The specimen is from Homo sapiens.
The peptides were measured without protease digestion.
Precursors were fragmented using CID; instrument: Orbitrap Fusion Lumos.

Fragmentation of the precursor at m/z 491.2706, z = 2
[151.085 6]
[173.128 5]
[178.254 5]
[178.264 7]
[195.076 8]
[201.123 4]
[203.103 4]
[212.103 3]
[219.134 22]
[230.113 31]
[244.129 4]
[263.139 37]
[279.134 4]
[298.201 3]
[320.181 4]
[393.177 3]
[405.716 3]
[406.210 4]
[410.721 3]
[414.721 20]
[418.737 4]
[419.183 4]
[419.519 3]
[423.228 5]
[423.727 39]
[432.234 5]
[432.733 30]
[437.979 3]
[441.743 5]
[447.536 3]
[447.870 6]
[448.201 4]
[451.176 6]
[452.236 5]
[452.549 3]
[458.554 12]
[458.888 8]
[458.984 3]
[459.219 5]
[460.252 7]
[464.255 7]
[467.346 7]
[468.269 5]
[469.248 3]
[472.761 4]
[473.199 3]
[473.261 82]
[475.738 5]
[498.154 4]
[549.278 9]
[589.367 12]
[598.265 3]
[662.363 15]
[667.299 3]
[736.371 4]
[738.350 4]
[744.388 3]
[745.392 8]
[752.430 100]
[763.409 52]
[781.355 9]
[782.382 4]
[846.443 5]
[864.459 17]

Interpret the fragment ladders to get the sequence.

The precursor's neutral mass is 980.527 Da, given m/z 491.2706 and charge 2+.

We read the y series from the C-terminus, starting from water plus a proton (19.018):
y2 219.134: +200.116 = a gap that could be L/I + S, or T + V
y3 320.181: +101.047 = T
y5 589.367: +269.186 = a gap that could be L/I + R
y6 752.430: +163.063 = Y
Gap between the last y ion and the whole peptide (MH+): 229.10 = a gap that could be Q + T

The b series goes from the N-terminus, and its starting value is a proton (1.007):
b2 230.113: +229.106 = a gap that could be Q + T
b3 393.177: +163.064 = Y
b4 549.278: +156.101 = R
b5 662.363: +113.085 = L/I
b6 763.409: +101.046 = T
b7 864.459: +101.050 = T
Whole peptide (MH+, less water) minus the last b ion: 99.06 = V

These steps get as far as <229.106>YRLTTV, leaving the gaps open. L is written for L/I.

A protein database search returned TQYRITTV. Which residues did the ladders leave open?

- TQ: calculated 229.106, observed 229.106
The peptide's calculated mass is 980.529 Da.

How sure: 99%
Explained peaks: 201.12 y_2-H2O, 203.10 internal TT, 212.10 b_2-H2O, 219.13 y_2, 230.11 b_2, 320.18 y_3, 393.18 b_3, 423.73 b_7-H2O²⁺, 432.23 y_7-NH3²⁺, 432.73 b_7²⁺, 549.28 b_4, 589.37 y_5, 662.36 b_5, 752.43 y_6, 763.41 b_6, 846.44 b_7-H2O, 864.46 b_7